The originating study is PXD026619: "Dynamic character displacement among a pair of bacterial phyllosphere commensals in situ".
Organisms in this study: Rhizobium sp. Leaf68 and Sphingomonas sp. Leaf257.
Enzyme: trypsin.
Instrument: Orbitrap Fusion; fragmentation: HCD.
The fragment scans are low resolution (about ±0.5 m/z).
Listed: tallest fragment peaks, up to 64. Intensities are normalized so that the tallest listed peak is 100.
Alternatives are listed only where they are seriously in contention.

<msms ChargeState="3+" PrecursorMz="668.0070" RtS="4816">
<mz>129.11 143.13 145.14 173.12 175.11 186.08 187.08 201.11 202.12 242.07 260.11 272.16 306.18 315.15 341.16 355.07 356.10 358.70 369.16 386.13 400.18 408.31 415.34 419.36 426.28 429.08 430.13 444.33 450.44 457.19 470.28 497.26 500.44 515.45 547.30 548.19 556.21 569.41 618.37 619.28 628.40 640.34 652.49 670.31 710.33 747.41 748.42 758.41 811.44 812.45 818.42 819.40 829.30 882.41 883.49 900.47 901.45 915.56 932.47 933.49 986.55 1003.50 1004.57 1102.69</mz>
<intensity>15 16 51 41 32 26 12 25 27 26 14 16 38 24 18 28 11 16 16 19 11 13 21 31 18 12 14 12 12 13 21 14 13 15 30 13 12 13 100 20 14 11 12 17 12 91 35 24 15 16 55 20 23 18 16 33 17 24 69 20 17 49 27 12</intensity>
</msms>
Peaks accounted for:
175.11: y1
306.18: y2
419.36: y3
547.30: y4
618.37: y5
747.41: y6
818.42: y7
932.47: y8
1003.50: y9
1102.69: y10
915.56: y18 2+
173.12: b2
260.11: b3
444.33: b5
515.45: b6
758.41: b8
900.47: b10
500.44: b11 2+
628.40: b14 2+
426.28: b5-H2O
497.26: b6-H2O
811.44: b9-H2O
882.41: b10-H2O
145.14: a2
548.19: y4 isotope
619.28: y5 isotope
748.42: y6 isotope
819.40: y7 isotope
901.45: b10 isotope
933.49: y8 isotope
1004.57: y9 isotope
Top hit: TASLAAQDAAVANAEAQLMR
Assignment confidence: 99%
Calculated monoisotopic mass: 2000.9949 Da
Precursor mass error: +2.1 ppm
Matched intensity: 63%
Backbone bonds with an ion: 15 of 19
Observed mass: 2000.999 Da